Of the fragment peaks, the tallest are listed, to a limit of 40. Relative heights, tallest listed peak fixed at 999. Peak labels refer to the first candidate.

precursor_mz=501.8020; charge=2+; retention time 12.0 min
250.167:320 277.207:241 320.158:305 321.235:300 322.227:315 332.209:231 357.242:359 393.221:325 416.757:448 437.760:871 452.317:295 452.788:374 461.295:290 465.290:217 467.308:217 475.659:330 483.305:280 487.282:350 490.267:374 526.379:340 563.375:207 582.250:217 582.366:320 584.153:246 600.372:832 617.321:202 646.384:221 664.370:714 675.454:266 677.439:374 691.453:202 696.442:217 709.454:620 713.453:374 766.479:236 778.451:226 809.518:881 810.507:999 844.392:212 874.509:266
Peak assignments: 393.221 is y3 +VM(+15.99)K | 664.370 is y6 +IGT | 874.509 is y8 +PL | 437.760 is y8 2+ | 452.317 is b4 | 709.454 is b7 +GTV | 600.372 is y6-CH4SO | 713.453 is y7-CH4SO | 810.507 is y8-CH4SO | 691.453 is b7-H2O
Leading candidate: KPLIGTVM(+15.99)K [95%]
Modifications: oxidation on M8
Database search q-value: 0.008

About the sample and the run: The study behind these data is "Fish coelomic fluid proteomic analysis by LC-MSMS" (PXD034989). The protease here was trypsin. Spectra from timsTOF Pro.